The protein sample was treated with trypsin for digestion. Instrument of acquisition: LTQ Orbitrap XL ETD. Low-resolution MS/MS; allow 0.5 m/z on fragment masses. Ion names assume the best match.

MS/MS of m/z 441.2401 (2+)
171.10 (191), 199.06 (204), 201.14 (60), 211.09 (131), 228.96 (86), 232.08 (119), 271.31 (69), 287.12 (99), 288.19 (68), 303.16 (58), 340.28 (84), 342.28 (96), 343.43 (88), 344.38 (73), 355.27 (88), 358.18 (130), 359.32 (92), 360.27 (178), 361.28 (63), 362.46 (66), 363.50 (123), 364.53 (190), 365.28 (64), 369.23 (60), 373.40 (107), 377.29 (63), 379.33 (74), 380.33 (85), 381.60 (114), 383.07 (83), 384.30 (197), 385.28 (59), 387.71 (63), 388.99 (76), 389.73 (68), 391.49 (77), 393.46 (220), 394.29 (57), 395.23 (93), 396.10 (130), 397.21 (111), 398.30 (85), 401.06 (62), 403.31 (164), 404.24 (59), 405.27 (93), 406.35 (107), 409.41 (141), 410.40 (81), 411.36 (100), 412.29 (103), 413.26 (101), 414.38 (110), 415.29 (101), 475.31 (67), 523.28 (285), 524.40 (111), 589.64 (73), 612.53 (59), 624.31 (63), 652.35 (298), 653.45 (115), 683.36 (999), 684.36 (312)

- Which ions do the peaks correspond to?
  683.36 [y6]; 342.28 [y6^2+]; 199.06 [b2 +VV]; 379.33 [y3-H2O]; 171.10 [a2]; 684.36 [y6 isotope]

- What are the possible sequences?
  VVATNYSK (90%)